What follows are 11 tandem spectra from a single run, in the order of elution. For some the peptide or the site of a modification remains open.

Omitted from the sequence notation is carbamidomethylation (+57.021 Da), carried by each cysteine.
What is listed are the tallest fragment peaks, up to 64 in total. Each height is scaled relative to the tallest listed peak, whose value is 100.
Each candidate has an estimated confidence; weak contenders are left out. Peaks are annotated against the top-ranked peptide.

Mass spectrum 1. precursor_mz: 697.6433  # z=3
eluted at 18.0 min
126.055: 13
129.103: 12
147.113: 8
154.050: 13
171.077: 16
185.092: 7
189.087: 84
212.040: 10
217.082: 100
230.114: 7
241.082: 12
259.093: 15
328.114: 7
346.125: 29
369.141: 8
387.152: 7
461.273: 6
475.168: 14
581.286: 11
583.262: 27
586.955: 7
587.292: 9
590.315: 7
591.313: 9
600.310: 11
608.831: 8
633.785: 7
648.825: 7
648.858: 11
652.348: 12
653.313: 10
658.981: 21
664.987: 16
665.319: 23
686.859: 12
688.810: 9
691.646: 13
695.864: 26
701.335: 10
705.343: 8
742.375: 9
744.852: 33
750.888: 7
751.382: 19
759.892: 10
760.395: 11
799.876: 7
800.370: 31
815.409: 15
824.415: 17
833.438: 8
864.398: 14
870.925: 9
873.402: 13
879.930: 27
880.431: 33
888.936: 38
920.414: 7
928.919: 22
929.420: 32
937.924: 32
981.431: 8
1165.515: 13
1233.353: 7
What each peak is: 147.113 is y1, 461.273 is y4, 590.315 is y5, 705.343 is y6, 833.438 is y7, 701.335 is y12 2+, 744.852 is y13 2+, 873.402 is y15 2+, 937.924 is y16 2+, 217.082 is b2, 346.125 is b3, 475.168 is b4, 129.103 is y1-H2O, 608.831 is y11-H3PO4 2+, 652.348 is y12-H3PO4 2+, 695.864 is y13-H3PO4 2+, 759.892 is y14-H3PO4 2+, 799.876 is y14-H2O 2+, 800.370 is y14-NH3 2+, 824.415 is y15-H3PO4 2+, 864.398 is y15-H2O 2+, 888.936 is y16-H3PO4 2+, 928.919 is y16-H2O 2+, 328.114 is b3-H2O, 189.087 is a2, 664.987 is parent-H3PO4 3+, 691.646 is parent-H2O 3+, 241.082 is internal EE-H2O, 259.093 is internal EE, 369.141 is internal EEQ-H2O, 387.152 is internal EEQ, 665.319 is parent-H3PO4 3+ 13C, 760.395 is y14-H3PO4 2+ 13C, 929.420 is y16-H2O 2+ 13C
Leading candidate: SEEEQSSSS(ph)VKKDETNVK, weak; else SEEEQSSS(ph)SVKKDETNVK, weak; else SEEEQSS(ph)SSVKKDETNVK, very weak
The fragments leave the site open.

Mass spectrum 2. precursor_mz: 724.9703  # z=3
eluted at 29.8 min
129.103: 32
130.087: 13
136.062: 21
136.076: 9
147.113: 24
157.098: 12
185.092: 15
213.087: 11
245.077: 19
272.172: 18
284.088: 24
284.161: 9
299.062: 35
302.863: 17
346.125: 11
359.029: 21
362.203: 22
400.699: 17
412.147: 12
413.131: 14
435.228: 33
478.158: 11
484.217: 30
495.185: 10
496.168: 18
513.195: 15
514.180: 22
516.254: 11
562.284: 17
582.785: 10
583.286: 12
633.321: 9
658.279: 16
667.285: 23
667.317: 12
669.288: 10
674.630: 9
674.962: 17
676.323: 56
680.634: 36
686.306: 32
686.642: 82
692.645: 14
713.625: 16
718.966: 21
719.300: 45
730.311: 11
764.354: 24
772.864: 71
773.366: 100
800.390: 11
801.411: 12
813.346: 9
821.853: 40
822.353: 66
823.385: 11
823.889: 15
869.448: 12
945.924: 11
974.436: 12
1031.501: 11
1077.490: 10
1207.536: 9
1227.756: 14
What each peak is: 147.113 is y1, 821.853 is y15 2+, 129.103 is y1-H2O, 130.087 is y1-NH3, 1031.501 is y10-H3PO4, 516.254 is y10-H3PO4 2+, 772.864 is y15-H3PO4 2+, 813.346 is y15-NH3 2+, 823.385 is y16-H3PO4 2+, 284.088 is b3-NH3, 412.147 is b4-H2O, 413.131 is b4-NH3, 513.195 is b5-H2O, 514.180 is b5-NH3, 718.966 is parent-H2O 3+, 719.300 is parent-NH3 3+, 346.125 is internal DET, 773.366 is y15-H3PO4 2+ 13C, 822.353 is y15 2+ 13C, 823.889 is y16-H3PO4 2+ 13C
Leading candidate: QGDETPSTNNGS(ph)DDEKTGLK, very weak; else QGDETPSTNNGSDDEKT(ph)GLK, very weak
The fragments leave the site open.

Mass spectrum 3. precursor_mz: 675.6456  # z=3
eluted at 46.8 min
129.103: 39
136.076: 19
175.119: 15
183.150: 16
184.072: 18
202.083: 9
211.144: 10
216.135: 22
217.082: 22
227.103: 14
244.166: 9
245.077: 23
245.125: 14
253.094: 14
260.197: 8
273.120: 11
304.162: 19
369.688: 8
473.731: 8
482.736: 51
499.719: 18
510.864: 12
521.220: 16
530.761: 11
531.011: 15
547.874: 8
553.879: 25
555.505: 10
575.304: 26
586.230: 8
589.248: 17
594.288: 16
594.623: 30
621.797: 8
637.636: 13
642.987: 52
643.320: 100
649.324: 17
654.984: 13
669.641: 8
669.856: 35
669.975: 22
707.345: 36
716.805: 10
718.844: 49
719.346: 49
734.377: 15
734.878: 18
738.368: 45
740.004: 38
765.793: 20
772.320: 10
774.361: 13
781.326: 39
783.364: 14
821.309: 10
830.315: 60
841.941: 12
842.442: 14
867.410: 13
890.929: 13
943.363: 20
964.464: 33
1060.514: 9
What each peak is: 175.119 is y1, 304.162 is y2, 499.719 is y7 2+, 718.844 is y11 2+, 783.364 is y12 2+, 890.929 is y14 2+, 594.288 is y14 3+, 245.077 is b2, 589.248 is b5, 669.856 is y11-H3PO4 2+, 734.377 is y12-H3PO4 2+, 774.361 is y12-H2O 2+, 841.941 is y14-H3PO4 2+, 217.082 is a2, 642.987 is parent-H3PO4 3+, 669.641 is parent-H2O 3+, 669.975 is parent-NH3 3+, 594.623 is y14 3+ 13C, 643.320 is parent-H3PO4 3+ 13C, 719.346 is y11 2+ 13C, 734.878 is y12-H3PO4 2+ 13C, 842.442 is y14-H3PO4 2+ 13C
Leading candidate: DESKEPIVEVRT(ph)EEER, strong

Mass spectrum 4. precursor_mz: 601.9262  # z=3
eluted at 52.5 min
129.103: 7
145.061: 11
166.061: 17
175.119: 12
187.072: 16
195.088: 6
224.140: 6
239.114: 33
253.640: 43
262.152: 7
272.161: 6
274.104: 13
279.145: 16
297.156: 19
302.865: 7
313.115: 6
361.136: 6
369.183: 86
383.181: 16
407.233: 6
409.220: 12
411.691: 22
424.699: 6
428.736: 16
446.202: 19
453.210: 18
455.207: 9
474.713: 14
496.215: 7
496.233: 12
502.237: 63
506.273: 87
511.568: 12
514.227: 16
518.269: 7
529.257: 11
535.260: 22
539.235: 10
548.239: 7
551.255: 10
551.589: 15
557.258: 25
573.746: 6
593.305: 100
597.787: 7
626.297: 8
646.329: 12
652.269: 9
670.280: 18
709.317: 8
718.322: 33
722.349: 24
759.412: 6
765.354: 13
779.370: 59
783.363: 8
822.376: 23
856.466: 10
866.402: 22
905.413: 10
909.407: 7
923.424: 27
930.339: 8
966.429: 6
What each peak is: 175.119 is y1, 262.152 is y2, 409.220 is y3, 506.273 is y4, 253.640 is y4 2+, 593.305 is y5, 297.156 is y5 2+, 722.349 is y6, 779.370 is y7, 866.402 is y8, 923.424 is y9, 239.114 is b2, 514.227 is b5, 424.699 is y8-H2O 2+, 905.413 is y9-H2O, 453.210 is y9-H2O 2+, 496.215 is b5-H2O, 670.280 is b7-H3PO4, 783.363 is b8-H3PO4, 145.061 is internal GS, 187.072 is internal GE, 274.104 is internal SGE, 361.136 is internal SGES
Leading candidate: THSTSS(ph)SLGSGESPFSR, weak; else THSTSSS(ph)LGSGESPFSR, very weak; else THS(ph)TSSSLGSGESPFSR, very weak; else THSTS(ph)SSLGSGESPFSR, very weak
The fragments leave the site open.

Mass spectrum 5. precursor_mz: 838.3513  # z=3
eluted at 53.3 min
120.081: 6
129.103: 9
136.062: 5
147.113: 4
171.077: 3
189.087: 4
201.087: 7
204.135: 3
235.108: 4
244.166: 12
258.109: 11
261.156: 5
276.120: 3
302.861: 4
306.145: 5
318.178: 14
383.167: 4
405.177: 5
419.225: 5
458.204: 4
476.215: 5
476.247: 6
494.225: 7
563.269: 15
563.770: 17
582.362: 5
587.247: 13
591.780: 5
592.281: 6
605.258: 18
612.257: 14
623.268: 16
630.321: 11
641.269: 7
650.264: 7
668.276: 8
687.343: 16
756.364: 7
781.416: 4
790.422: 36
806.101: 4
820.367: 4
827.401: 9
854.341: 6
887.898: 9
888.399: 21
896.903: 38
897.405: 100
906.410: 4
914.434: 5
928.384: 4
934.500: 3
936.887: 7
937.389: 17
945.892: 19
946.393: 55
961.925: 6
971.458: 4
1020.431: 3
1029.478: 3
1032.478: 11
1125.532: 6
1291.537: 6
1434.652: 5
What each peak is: 147.113 is y1, 204.135 is y2, 261.156 is y3, 318.178 is y4, 419.225 is y5, 476.247 is y6, 630.321 is y8, 687.343 is y9, 854.341 is y10, 612.257 is y15 2+, 945.892 is y26 2+, 189.087 is b2, 276.120 is b3, 494.225 is b5, 623.268 is b6, 129.103 is y1-H2O, 756.364 is y10-H3PO4, 827.401 is y11-H3PO4, 914.434 is y12-H3PO4, 971.458 is y13-H3PO4, 1125.532 is y15-H3PO4, 563.269 is y15-H3PO4 2+, 591.780 is y16-H3PO4 2+, 896.903 is y26-H3PO4 2+, 936.887 is y26-H2O 2+, 171.077 is b2-H2O, 258.109 is b3-H2O, 405.177 is b4-H2O, 476.215 is b5-H2O, 605.258 is b6-H2O, 201.087 is internal AE, 235.108 is internal SF, 306.145 is internal SFA, 383.167 is internal PGGGGG, 120.081 is immonium F, 563.770 is y15-H3PO4 2+ 13C, 592.281 is y16-H3PO4 2+ 13C
Leading candidate: TSSFAEPGGGGGGGGGGPGGSAS(ph)GPGGTGGGK, very strong

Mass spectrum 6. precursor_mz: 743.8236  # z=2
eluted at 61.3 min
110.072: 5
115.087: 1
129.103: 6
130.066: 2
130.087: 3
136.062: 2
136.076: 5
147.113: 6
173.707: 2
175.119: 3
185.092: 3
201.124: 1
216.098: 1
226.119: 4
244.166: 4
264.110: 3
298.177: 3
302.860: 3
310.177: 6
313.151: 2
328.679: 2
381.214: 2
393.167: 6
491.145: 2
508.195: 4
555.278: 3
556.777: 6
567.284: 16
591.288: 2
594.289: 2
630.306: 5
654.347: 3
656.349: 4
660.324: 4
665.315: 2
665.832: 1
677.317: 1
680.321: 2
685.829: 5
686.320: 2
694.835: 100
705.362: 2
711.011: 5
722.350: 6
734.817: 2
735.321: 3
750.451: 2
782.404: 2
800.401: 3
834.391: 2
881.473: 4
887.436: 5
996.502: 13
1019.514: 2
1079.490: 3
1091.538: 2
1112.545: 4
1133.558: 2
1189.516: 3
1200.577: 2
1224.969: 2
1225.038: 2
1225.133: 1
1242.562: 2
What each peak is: 147.113 is y1, 310.177 is y2, 381.214 is y3, 555.278 is y5, 654.347 is y6, 782.404 is y7, 881.473 is y8, 996.502 is y9, 1133.558 is y10, 567.284 is y10 2+, 660.324 is y11 2+, 491.145 is b3, 129.103 is y1-H2O, 130.087 is y1-NH3, 393.167 is b3-H3PO4, 508.195 is b4-H3PO4, 834.391 is b7-H3PO4, 1079.490 is b10-H3PO4, 1242.562 is b11-H3PO4, 694.835 is parent-H3PO4 2+, 734.817 is parent-H2O 2+, 110.072 is immonium H, 136.076 is immonium Y
Leading candidate: S(ph)WHDVQVSSAYK, very strong

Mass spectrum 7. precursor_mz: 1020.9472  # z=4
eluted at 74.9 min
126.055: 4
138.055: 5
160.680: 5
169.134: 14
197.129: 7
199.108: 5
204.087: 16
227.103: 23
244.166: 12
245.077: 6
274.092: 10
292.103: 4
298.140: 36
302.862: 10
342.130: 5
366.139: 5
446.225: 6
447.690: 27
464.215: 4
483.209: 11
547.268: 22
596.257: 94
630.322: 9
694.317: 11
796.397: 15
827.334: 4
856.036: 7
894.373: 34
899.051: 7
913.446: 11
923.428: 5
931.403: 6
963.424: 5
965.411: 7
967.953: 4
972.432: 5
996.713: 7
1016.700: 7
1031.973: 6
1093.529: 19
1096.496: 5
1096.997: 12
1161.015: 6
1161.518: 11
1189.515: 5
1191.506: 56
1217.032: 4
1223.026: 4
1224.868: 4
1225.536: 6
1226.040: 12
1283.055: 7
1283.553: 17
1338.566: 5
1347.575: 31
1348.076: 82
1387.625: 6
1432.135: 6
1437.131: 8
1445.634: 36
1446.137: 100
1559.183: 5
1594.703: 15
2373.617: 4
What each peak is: 630.322 is y5, 894.373 is y7, 447.690 is y7 2+, 965.411 is y8, 483.209 is y8 2+, 1191.506 is y10, 596.257 is y10 2+, 1387.625 is y12, 694.317 is y12 2+, 446.225 is b4, 913.446 is b9, 1031.973 is b19 2+, 1096.496 is b20 2+, 1161.015 is b21 2+, 1225.536 is b22 2+, 1283.055 is b23 2+, 1347.575 is b24 2+, 1445.634 is b26 2+, 796.397 is y7-H3PO4, 1093.529 is y10-H3PO4, 547.268 is y10-H3PO4 2+, 1217.032 is b22-NH3 2+, 1338.566 is b24-H2O 2+, 1437.131 is b26-NH3 2+, 169.134 is internal PV-CO, 197.129 is internal PV, 199.108 is internal PT, 227.103 is internal EP, 245.077 is internal ED, 298.140 is internal PEA, 342.130 is internal DEP, 1096.997 is b20 2+ 13C, 1161.518 is b21 2+ 13C, 1226.040 is b22 2+ 13C, 1283.553 is b23 2+ 13C, 1348.076 is b24 2+ 13C, 1446.137 is b26 2+ 13C
Leading candidate: TKTDPAPMAPPPRGEEEEEEEEDEPVPEAPS(ph)PTQER, strong

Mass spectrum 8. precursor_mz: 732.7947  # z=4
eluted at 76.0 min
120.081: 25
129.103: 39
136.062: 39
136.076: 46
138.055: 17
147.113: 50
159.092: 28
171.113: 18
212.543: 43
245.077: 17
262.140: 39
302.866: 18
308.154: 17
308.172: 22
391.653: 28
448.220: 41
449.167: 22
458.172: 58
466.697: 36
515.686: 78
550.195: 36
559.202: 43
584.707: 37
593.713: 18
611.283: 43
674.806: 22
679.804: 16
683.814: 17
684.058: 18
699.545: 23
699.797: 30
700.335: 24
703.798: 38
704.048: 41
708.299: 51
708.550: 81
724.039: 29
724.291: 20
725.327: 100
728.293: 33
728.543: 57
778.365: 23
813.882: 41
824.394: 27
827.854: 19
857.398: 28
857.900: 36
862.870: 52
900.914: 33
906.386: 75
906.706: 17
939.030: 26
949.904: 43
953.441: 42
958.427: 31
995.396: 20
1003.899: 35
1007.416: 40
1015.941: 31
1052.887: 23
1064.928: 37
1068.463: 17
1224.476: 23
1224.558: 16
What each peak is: 147.113 is y1, 262.140 is y2, 448.220 is y3, 611.283 is y4, 725.327 is y5, 824.394 is y6, 953.441 is y7, 1068.463 is y8, 862.870 is y13 2+, 906.386 is y14 2+, 949.904 is y15 2+, 1007.416 is y16 2+, 1064.928 is y17 2+, 939.030 is y23 3+, 171.113 is b2, 308.172 is b3, 458.172 is b8 2+, 515.686 is b9 2+, 559.202 is b10 2+, 1052.887 is b18 2+, 129.103 is y1-H2O, 778.365 is y12-H3PO4 2+, 813.882 is y13-H3PO4 2+, 857.398 is y14-H3PO4 2+, 900.914 is y15-H3PO4 2+, 958.427 is y16-H3PO4 2+, 1015.941 is y17-H3PO4 2+, 308.154 is b6-H3PO4 2+, 391.653 is b7-H2O 2+, 449.167 is b8-H2O 2+, 466.697 is b9-H3PO4 2+, 550.195 is b10-H2O 2+, 593.713 is b11-H2O 2+, 1003.899 is b18-H3PO4 2+, 708.299 is parent-H3PO4 4+, 728.293 is parent-H2O 4+, 728.543 is parent-NH3 4+, 245.077 is internal DE, 136.076 is immonium Y, 159.092 is immonium W, 708.550 is parent-H3PO4 4+ 13C, 857.900 is y14-H3PO4 2+ 13C
Leading candidate: IGHHS(ph)TSDDSSAYRS(ph)VDEVNYWDK, moderate; else IGHHST(ph)SDDSSAYRS(ph)VDEVNYWDK, very weak; else IGHHSTS(ph)DDSSAYRS(ph)VDEVNYWDK, very weak
The fragments leave the site open.

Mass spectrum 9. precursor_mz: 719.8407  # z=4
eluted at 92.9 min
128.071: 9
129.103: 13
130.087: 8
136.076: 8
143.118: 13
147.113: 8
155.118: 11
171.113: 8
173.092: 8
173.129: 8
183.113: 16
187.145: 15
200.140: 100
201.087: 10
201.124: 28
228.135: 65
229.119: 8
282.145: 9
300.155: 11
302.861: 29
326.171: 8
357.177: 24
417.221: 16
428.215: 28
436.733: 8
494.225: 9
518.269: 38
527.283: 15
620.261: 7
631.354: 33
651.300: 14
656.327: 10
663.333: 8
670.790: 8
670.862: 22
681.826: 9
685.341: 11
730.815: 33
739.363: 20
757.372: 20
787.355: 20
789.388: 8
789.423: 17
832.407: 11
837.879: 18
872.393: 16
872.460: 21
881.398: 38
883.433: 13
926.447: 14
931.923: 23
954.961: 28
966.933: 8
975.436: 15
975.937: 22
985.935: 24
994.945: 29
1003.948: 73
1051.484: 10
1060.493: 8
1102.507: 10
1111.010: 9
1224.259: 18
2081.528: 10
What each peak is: 417.221 is y3, 518.269 is y4, 631.354 is y5, 789.423 is y7, 730.815 is y12 2+, 787.355 is y13 2+, 837.879 is y14 2+, 881.398 is y15 2+, 931.923 is y16 2+, 975.436 is y17 2+, 1003.948 is y18 2+, 1060.493 is y19 2+, 1111.010 is y20 2+, 228.135 is b2, 357.177 is b3, 428.215 is b4, 527.283 is b5, 656.327 is b6, 757.372 is b7, 872.460 is y8-H3PO4, 436.733 is y8-H3PO4 2+, 681.826 is y12-H3PO4 2+, 832.407 is y15-H3PO4 2+, 872.393 is y15-H2O 2+, 926.447 is y17-H3PO4 2+, 954.961 is y18-H3PO4 2+, 994.945 is y18-H2O 2+, 1051.484 is y19-H2O 2+, 1102.507 is y20-NH3 2+, 739.363 is b7-H2O, 200.140 is a2, 143.118 is internal AV-CO, 171.113 is internal AV, 173.092 is internal EA-CO, 201.087 is internal EA, 201.124 is internal VE-CO, 229.119 is internal VE, 282.145 is internal EAV-H2O, 300.155 is internal EAV, 975.937 is y17 2+ 13C
Leading candidate: NLEAVETLGSTSTICSDKT(ph)GTLTQNR, moderate; else NLEAVETLGSTSTICS(ph)DKTGTLTQNR, very weak
The fragments leave the site open.

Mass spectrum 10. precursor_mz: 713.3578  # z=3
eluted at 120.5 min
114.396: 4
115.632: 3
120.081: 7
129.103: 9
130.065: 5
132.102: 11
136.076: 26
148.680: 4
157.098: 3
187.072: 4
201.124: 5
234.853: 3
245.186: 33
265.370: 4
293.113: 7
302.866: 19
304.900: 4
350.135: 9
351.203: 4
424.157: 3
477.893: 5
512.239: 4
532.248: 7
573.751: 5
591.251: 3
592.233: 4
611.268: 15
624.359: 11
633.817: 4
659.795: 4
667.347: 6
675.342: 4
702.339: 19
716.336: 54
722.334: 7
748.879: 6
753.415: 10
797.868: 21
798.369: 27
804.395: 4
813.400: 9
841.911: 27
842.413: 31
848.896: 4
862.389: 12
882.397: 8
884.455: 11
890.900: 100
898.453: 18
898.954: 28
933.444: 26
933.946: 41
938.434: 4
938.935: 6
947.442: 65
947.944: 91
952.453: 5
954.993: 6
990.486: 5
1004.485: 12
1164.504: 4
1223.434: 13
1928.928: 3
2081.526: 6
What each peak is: 132.102 is y1, 245.186 is y2, 722.334 is b5, 1164.504 is b9, 611.268 is b10 2+, 659.795 is b11 2+, 716.336 is b12 2+, 797.868 is b13 2+, 862.389 is b14 2+, 890.900 is b15 2+, 947.442 is b16 2+, 1004.485 is y17-NH3 2+, 624.359 is b5-H3PO4, 573.751 is b9-H2O 2+, 667.347 is b12-H3PO4 2+, 748.879 is b13-H3PO4 2+, 813.400 is b14-H3PO4 2+, 841.911 is b15-H3PO4 2+, 898.453 is b16-H3PO4 2+, 938.434 is b16-H2O 2+, 938.935 is b16-NH3 2+, 954.993 is b17-H3PO4 2+, 187.072 is internal EG, 293.113 is internal YE, 350.135 is internal YEG, 136.076 is immonium Y, 798.369 is b13 2+ 13C, 842.413 is b15-H3PO4 2+ 13C, 898.954 is b16-H3PO4 2+ 13C, 947.944 is b16 2+ 13C
Leading candidate: LRRES(ph)PESEGPIYEGLIL, strong

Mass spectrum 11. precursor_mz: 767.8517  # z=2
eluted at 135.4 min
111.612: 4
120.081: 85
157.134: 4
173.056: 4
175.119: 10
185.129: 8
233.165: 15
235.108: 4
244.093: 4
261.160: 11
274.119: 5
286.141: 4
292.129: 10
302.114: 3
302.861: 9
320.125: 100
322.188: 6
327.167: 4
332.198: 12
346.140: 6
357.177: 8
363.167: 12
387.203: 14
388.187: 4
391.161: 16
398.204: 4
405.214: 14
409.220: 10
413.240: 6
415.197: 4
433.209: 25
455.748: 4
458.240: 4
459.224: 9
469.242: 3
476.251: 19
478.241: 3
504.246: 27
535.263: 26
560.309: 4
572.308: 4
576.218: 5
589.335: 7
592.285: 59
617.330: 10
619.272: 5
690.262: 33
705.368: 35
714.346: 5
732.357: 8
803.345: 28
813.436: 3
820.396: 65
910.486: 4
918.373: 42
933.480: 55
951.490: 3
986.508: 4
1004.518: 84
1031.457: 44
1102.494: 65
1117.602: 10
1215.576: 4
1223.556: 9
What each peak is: 175.119 is y1, 322.188 is y2, 409.220 is y3, 576.218 is y4, 690.262 is y6, 803.345 is y7, 918.373 is y8, 1031.457 is y9, 1102.494 is y10, 1215.576 is y11, 173.056 is b2, 320.125 is b3, 433.209 is b4, 504.246 is b5, 617.330 is b6, 732.357 is b7, 478.241 is y4-H3PO4, 535.263 is y5-H3PO4, 592.285 is y6-H3PO4, 705.368 is y7-H3PO4, 820.396 is y8-H3PO4, 933.480 is y9-H3PO4, 1004.518 is y10-H3PO4, 1117.602 is y11-H3PO4, 302.114 is b3-H2O, 415.197 is b4-H2O, 714.346 is b7-H2O, 292.129 is a3, 405.214 is a4, 476.251 is a5, 589.335 is a6, 157.134 is internal IA-CO, 185.129 is internal IA, 233.165 is internal FI-CO, 235.108 is internal SF, 261.160 is internal FI, 286.141 is internal DLG, 332.198 is internal FIA, 413.240 is internal IALD, 120.081 is immonium F
Leading candidate: GDFIALDLGGS(ph)SFR, strong

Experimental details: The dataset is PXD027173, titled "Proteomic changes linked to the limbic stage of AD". The sample derives from Homo sapiens. Sample details: material: brain tissue, entorhinal cortex; clinical group: Alzheimer's disease (Braak stage III-IV); extract: Fe(III)-IMAC phosphopeptide enrichment. The sample was digested using trypsin. Acquired on Q Exactive HF with HCD.